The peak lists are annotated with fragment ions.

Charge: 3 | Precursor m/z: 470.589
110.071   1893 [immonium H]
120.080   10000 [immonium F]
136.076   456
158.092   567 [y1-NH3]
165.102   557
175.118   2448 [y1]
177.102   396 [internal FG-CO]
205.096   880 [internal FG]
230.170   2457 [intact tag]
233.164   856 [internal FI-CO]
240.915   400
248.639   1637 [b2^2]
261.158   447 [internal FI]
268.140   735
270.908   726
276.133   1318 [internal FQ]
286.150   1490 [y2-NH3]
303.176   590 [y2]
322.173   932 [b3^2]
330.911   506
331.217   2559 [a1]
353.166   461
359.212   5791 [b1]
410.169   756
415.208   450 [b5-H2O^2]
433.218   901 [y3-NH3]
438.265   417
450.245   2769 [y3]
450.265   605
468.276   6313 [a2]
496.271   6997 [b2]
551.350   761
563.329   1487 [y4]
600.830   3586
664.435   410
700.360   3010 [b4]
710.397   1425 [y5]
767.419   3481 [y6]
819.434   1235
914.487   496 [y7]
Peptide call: (tmt)-EHFGFIFQR
Conf.: near certain, 99%
Lower-ranked matches: nothing close
Elemental formula: C65[13C]4H97N16[15N]O15; Calculated mass: 1408.7455 Da; Intensity explained: 84%; Bonds covered: 8 of 8; Residues the ladder does not order: none

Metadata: The protease here was trypsin. The mass spectrometer used for acquisition was Orbitrap Fusion Lumos.